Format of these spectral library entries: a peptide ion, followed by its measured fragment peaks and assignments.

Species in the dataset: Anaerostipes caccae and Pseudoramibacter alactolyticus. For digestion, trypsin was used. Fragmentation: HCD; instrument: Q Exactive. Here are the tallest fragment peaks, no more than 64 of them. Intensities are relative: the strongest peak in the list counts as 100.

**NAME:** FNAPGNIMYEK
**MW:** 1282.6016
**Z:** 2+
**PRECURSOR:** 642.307
m/z	abundance %	Annotation
101.071	5
102.055	4	imm(E)
104.053	3	imm(M)
110.072	5
120.081	94	imm(F)
129.102	15	y1-H2O+
130.086	8	y1-NH3+
136.076	7	imm(Y)
141.066	3
141.102	5	int. AP-CO
143.118	15
147.112	11	y1+
155.081	6	int. PG
158.092	8	int. NA-CO
159.076	3
165.102	4
169.097	4	int. AP
171.113	8
175.087	5
175.119	4
185.165	12
186.087	5	int. NA
186.123	4
187.144	5
201.123	3
213.160	5
217.097	24
228.133	3	int. NI
234.123	14	a2+
245.092	22	b2-NH3+
258.145	6	y2-H2O+
260.198	3
262.118	100	b2+
267.115	2
269.123	17	int. PGN
276.156	5	y2+
286.139	6
288.133	9
293.114	3	int. YE
316.128	6	b3-NH3+
333.155	13	b3+
354.212	9
382.208	16	int. PGNI
437.248	4
439.219	13	y3+
476.234	22	y8++
485.259	3
496.224	3
512.257	3
513.250	8	int. PGNIM
570.258	18	y4+
648.313	3
659.281	5
676.306	6	int. PGNIMY
683.336	6	y5+
797.379	4	y6+
805.358	7
806.350	3
854.407	18	y7+
933.431	3
951.459	68	y8+
1022.498	20	y9+
1023.485	5
1136.520	2
$$$$
Confidence: almost certain

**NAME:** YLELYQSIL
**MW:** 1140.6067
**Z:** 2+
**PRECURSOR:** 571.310
m/z	abundance %	Annotation
84.045	5	imm(E-H2O)
84.081	7
86.097	100	imm(L/I)
87.056	2
88.845	2
89.060	6
100.076	3
101.072	6	imm(Q)
106.794	3
118.824	2
120.081	5
129.103	6
132.101	17	y1+
136.076	26	imm(Y)
167.628	3
173.129	7	int. SI-CO
175.117	3
183.113	5	int. SI-H2O
195.100	3
201.124	5	int. SI
243.135	4	int. LE
245.187	4	y2+
249.160	13	a2+
277.154	9	b2+
292.128	4	int. YQ
356.221	3	int. LEL
361.149	4
406.198	15	b3+
474.241	3
475.219	3
499.605	3
519.281	5	b4+
524.228	3
681.358	3
757.398	3
$$$$
Confidence: almost certain

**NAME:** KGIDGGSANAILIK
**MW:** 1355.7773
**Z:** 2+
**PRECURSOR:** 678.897
m/z	abundance %	Annotation
100.076	12
101.071	9
101.108	11	a1+
110.072	29
112.701	8
120.081	12
128.070	10
129.066	11
129.102	100	y1-H2O+
130.086	47	y1-NH3+
136.075	10
141.102	12
143.118	16	int. GI-CO
147.092	11
147.113	67	y1+
164.648	7
167.082	8
171.113	16	int. GI
175.119	17
181.133	8
183.113	9
186.124	14	b2+
200.139	46
201.124	14
204.134	13
223.157	9
228.134	17
246.182	11
251.151	13
260.196	46	y2+
269.129	9
271.214	13	a3+
274.188	8
284.128	8
299.208	10	b3+
307.524	9
316.931	9
373.280	20	y3+
414.234	9	b4+
415.235	10
436.215	20	b10++
574.137	9
800.389	18	b9+
871.428	55	b10+
872.414	32
943.543	22	y10+
984.510	48	b11+
985.499	22
1058.564	17	y11+
1097.599	39	b12+
1098.579	15
1228.665	21	y13+
$$$$
Confidence: almost certain

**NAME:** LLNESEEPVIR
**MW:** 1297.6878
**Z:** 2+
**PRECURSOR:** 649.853
m/z	abundance %	Annotation
102.055	9	imm(E)
110.072	43
120.081	20
129.102	24
130.086	11
136.075	19
143.118	7
147.113	16
157.097	30
175.119	37	y1+
180.102	12
185.166	9	int. VI-CO
197.129	8	int. PV
199.181	100	a2+
199.198	7
203.102	8
205.101	28
213.160	6	int. VI
216.098	24	int. NE-CO
218.151	7
223.107	9
226.082	11	int. NE-H2O
227.176	45	b2+
228.134	14	int. LN
233.096	14
234.124	14
244.092	29	int. NE
258.123	7
267.112	6
331.127	7	int. NES
341.218	15	b3+
347.138	6
357.174	8	int. LNE
368.155	19
375.198	21
393.247	8
405.195	10
467.297	6	y4-NH3+
484.325	61	y4+
490.227	8
502.730	19
534.734	26
591.291	9
613.371	28	y5+
617.779	7
637.291	11
706.321	26
742.410	35	y6+
784.362	23
805.381	19
829.442	95	y7+
843.400	7
867.405	22
868.393	10
931.380	12
958.488	47	y8+
959.476	18
968.474	9
1055.499	23	y9-NH3+
1066.488	7
1072.527	100	y9+
1083.505	7
1185.597	9
1196.564	7
$$$$
Confidence: almost certain

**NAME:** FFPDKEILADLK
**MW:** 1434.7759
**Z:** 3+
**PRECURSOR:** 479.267
m/z	abundance %	Annotation
99.044	1
103.055	3
120.081	100	imm(F)
129.102	20	y1-H2O+
130.087	6	y1-NH3+
133.086	1
136.076	1
147.113	11	y1+
185.092	4	int. PD-CO
201.123	1
213.087	5	int. PD
215.139	1
226.119	2
227.177	1	int. IL
235.146	1
242.186	2	y2-H2O+
244.129	3	int. DK
260.197	21	y2+
267.149	34	a2+
278.161	1
295.145	4	b2+
300.156	3	int. LAD
323.174	1
334.703	2
341.181	5	int. PDK
373.168	1
375.222	2	y3+
442.232	1
446.260	5	y4+
452.211	2
465.285	3	y8++
470.223	6	int. PDKE
522.805	2	y9++
559.347	8	y5+
562.321	1	y10-H2O++
562.814	1	y10-NH3++
571.328	9	y10++
583.310	4	int. PDKEI
670.376	3
672.433	6	y6+
681.135	1
696.390	2	int. PDKEIL
783.453	2	y7-H2O+
785.409	1
801.472	6	y7+
882.458	5
883.447	2
929.565	4	y8+
1044.588	5	y9+
$$$$
Confidence: almost certain

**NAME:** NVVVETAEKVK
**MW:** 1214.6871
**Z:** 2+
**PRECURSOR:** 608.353
m/z	abundance %	Annotation
84.081	15	imm(K-NH3)
86.061	4
86.097	11
88.040	4
102.056	4	imm(E)
110.072	3
120.081	5
127.087	5
129.102	41	y1-H2O+
130.086	4	y1-NH3+
131.445	3
136.076	9
141.102	8
142.781	2
144.166	3
147.113	11	y1+
169.097	11
171.149	10	int. VV-CO
186.088	4
186.124	100	a2+
199.145	8	int. VV
207.113	5
214.119	62	b2+
229.119	3	int. VE
235.108	3
240.135	5
246.181	6	y2+
261.700	3
313.188	25	b3+
333.113	3
342.153	3
347.228	4
374.274	6	y3+
448.223	4
462.686	3
469.795	3
475.064	3
488.378	3
489.239	3
501.793	8	y9++
536.233	3
574.356	5	y5+
620.281	3
638.275	3
658.331	3
675.411	13
721.843	3
751.313	6
757.403	9
786.427	4
804.447	22	y7+
856.472	5
882.445	5
883.458	6
903.514	41	y8+
981.401	5
1002.583	44	y9+
1029.514	5
1030.510	10
1071.408	4
$$$$
Confidence: almost certain